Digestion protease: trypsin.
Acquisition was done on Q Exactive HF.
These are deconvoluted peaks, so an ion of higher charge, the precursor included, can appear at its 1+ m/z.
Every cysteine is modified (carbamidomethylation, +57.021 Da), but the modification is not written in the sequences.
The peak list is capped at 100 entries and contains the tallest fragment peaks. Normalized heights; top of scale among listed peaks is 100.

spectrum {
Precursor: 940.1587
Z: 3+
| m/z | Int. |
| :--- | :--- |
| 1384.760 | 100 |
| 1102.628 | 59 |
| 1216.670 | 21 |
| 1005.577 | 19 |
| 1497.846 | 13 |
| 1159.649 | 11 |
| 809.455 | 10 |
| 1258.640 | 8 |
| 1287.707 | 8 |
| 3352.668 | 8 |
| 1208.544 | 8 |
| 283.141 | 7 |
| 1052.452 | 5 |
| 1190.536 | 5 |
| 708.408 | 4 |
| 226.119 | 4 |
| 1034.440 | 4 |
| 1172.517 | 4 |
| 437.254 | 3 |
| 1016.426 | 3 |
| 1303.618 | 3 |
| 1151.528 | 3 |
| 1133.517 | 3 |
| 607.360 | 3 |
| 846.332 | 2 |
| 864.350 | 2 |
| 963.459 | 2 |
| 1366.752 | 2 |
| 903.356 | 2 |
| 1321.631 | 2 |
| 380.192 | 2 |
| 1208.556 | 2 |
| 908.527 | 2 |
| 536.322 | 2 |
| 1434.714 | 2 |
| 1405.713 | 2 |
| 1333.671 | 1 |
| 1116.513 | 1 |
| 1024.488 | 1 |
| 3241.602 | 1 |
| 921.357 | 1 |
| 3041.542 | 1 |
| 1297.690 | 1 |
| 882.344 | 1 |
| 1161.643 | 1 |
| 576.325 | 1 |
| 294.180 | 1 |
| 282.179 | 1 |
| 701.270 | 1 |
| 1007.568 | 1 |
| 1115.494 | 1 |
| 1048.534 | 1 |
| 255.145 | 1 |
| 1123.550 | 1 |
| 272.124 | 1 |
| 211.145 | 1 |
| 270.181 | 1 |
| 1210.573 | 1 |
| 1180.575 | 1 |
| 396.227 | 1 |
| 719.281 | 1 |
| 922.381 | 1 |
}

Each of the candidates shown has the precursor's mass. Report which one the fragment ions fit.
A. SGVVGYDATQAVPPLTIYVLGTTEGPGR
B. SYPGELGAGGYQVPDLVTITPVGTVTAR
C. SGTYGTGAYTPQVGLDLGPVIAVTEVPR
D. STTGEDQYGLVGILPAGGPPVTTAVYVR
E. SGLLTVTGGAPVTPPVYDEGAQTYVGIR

(D)
Number of matched b and y ions: 0 for A, 1 for B, 0 for C, 20 for D and 2 for E.

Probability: 99%
Ion assignments: 211.145 = internal LP, 226.119 = internal PAG, 270.181 = internal GLV, 272.124 = b3-H2O, 283.141 = internal PAGG, 294.180 = internal PPV, 380.192 = internal PAGGP, 396.227 = y7-H2O^2+, 437.254 = y3, 536.322 = y4, 607.360 = y5, 701.270 = b7-H2O, 708.408 = y6, 719.281 = b7, 809.455 = y7, 864.350 = b8-H2O, 882.344 = b8, 908.527 = y8, 921.357 = b9-H2O, 1005.577 = y9, 1034.440 = b10-H2O, 1052.452 = b10, 1102.628 = y10, 1133.517 = b11-H2O, 1151.528 = b11, 1159.649 = y11, 1190.536 = b12-H2O, 1208.544 = b12, 1216.670 = y12, 1287.707 = y13, 1303.618 = b13-H2O, 1321.631 = b13, 1366.752 = y14-H2O, 1384.760 = y14, 1434.714 = b14, 1497.846 = y15